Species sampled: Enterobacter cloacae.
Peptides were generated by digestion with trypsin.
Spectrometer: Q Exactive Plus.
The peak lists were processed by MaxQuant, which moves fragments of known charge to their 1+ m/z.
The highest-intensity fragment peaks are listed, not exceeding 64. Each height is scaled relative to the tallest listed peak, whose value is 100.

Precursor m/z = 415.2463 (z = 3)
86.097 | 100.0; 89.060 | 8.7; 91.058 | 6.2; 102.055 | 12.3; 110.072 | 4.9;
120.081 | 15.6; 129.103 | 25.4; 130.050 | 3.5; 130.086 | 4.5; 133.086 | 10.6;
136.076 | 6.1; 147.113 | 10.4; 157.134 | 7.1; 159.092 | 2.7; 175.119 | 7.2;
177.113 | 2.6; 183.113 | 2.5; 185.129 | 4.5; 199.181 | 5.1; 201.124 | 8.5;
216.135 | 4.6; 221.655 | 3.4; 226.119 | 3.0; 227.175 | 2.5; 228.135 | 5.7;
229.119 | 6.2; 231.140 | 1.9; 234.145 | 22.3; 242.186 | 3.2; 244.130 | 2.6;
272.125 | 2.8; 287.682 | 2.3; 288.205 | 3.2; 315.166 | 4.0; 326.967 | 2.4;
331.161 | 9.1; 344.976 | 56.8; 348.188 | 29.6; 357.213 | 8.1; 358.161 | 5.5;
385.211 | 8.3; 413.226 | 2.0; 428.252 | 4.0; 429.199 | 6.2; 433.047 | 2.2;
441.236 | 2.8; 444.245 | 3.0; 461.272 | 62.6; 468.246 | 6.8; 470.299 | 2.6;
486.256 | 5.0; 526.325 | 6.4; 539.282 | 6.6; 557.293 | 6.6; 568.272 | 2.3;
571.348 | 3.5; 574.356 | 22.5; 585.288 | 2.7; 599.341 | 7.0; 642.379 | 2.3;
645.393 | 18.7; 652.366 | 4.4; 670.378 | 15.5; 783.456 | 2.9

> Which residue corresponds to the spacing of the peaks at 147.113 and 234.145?
They sit 87.032 apart, and that matches serine (S) (residue mass 87.032).

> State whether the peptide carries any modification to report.
None.

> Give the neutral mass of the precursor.
With 1.00728 as the proton mass, (m/z − 1.00728) × 3 = 1242.717 Da.

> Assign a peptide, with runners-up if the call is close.
  IKDIAELAGVSK (highly likely)
  IKDIEALAGVSK (less likely)
The peaks leave doubt about the order of one residue pair.

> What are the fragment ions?
147.113 (y(1)), 234.145 (y(2)), 461.272 (y(5)), 231.140 (y(5)^2), 574.356 (y(6)), 287.682 (y(6)^2), 242.186 (b(2)), 357.213 (b(3)), 470.299 (b(4)), 670.378 (b(6)), 783.456 (b(7)), 129.103 (y(1)-H2O), 130.086 (y(1)-NH3), 216.135 (y(2)-H2O), 444.245 (y(5)-NH3), 652.366 (b(6)-H2O), 642.379 (a(6)), 157.134 (internal-IA-CO), 185.129 (internal-IA), 201.124 (internal-DI-CO), 228.135 (internal-AGV), 229.119 (internal-DI), 244.130 (internal-KD), 315.166 (internal-AGVS), 385.211 (internal-AELA), 428.252 (internal-KDIA), 429.199 (internal-DIAE), 86.097 (immonium L/I), 102.055 (immonium E)